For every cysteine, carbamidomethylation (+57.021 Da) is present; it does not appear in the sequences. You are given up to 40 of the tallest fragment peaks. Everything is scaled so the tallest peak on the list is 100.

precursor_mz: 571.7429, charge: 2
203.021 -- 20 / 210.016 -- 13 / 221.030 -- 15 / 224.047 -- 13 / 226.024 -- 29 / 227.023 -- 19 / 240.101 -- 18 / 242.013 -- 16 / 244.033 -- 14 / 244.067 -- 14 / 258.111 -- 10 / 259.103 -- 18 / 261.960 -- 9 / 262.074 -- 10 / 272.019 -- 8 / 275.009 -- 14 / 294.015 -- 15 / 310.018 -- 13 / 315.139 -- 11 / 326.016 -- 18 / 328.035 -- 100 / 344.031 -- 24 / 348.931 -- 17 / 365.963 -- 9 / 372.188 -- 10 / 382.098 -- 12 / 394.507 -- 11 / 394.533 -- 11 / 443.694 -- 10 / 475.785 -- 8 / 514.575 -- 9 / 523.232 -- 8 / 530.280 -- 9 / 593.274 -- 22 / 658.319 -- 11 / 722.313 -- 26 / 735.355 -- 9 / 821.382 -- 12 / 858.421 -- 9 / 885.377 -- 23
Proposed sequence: EQYEAM[Oxidation]AER
Certainty: 90%
Formula: C46H71N13O19S; Mass error: +0.2 ppm; Cleavages seen: 3 of 8; Neutral mass: 1141.471 Da
Explained peaks: y6 = 722.313, y7 = 885.377, y5 = 593.274, b2-H2O = 240.101, y7-CH4SO = 821.382, y6-CH4SO = 658.319, b2 = 258.111

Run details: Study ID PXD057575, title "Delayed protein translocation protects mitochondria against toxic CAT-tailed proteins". Sample species: Saccharomyces cerevisiae. Experimental condition: material: cells; treatment: GFP-Trap pull-down of NS-mtGFP; medium: SLac-Ura with 0.5% galactose; time: 20 h growth; extract: on-bead tryptic digest. The enzyme used for digestion was trypsin. The instrument in this experiment was impact II. Note that fragments of known charge are reported as if singly charged.